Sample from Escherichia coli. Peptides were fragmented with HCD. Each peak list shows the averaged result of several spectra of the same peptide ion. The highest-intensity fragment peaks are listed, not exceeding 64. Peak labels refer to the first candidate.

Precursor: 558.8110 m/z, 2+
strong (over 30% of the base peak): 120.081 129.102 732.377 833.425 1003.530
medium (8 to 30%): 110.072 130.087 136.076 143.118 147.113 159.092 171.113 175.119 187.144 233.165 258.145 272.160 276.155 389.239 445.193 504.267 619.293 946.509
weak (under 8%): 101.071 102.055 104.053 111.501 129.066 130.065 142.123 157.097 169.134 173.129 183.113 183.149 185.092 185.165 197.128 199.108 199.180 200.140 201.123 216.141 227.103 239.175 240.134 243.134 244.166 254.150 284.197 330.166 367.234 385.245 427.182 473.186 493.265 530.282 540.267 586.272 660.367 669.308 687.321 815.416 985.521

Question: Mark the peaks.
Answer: 147.113: y1, 276.155: y2, 389.239: y3, 504.267: y4, 619.293: y5, 732.377: y6, 833.425: y7, 946.509: y8, 1003.530: y9, 171.113: b2, 284.197: b3, 385.245: b4, 129.102: y1-H2O, 130.087: y1-NH3, 258.145: y2-H2O, 815.416: y7-H2O, 985.521: y9-H2O, 493.265: y9-H2O(2+), 367.234: b4-H2O, 143.118: a2, 243.134: int(LE), 254.150: int(GIT-H2O), 272.160: int(GIT), 330.166: int(TLD), 445.193: int(TLDD), 473.186: int(DDLE), 102.055: Imm-E

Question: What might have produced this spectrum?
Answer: LGITLDDLEK, 0.99

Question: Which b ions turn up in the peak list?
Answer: b2, b3 and b4.

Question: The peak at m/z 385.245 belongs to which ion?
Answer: m/z 385.245: b4, the first 4 residues (LGIT), charge 1+.